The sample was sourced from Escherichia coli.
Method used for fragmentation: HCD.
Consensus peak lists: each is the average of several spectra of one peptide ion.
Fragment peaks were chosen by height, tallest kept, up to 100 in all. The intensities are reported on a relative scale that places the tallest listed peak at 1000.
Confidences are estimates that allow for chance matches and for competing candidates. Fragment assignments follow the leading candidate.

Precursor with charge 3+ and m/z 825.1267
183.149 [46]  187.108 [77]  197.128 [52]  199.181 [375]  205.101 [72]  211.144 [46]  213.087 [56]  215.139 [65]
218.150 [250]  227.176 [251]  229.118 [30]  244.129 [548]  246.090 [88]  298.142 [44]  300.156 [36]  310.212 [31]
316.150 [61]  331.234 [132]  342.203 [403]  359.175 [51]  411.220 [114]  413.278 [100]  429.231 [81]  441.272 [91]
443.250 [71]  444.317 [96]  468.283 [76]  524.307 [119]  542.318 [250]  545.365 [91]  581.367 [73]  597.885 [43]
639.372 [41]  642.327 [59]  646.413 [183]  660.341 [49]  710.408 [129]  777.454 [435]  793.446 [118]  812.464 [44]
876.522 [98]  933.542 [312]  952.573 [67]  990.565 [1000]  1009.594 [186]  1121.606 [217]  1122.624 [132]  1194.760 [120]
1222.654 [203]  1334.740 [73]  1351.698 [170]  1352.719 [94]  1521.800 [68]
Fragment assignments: 218.150 y2 | 331.234 y3 | 444.317 y4 | 545.365 y5 | 646.413 y6 | 777.454 y7 | 876.522 y8 | 933.542 y9 | 990.565 y10 | 1121.606 y11 | 1222.654 y12 | 1351.698 y13 | 1521.800 y15 | 227.176 b2 | 342.203 b3 | 441.272 b4 | 542.318 b5 | 639.372 b6 | 952.573 b9 | 1009.594 b10 | 524.307 b5-18 | 199.181 a2 | 413.278 a4 | 183.149 internal PL-28 | 197.128 internal TL-18 | 211.144 internal PL | 215.139 internal TL | 229.118 internal LD | 246.090 internal MGG | 298.142 internal DVT-18 | 300.156 internal GIE | 316.150 internal DVT | 429.231 internal LDVT | 468.283 internal PLSLG | 581.367 internal PLSLGI | 1122.624 y11 iso1 | 1352.719 y13 iso1
Candidates:
  LLDVTPLSLGIETMGGVMTTLIAK (0.99)
PTMs: none; Monoisotopic mass: 2472.3583 Da; Intensity explained: 79%; Cleavages seen: 19 of 23; Protein's organism: Escherichia coli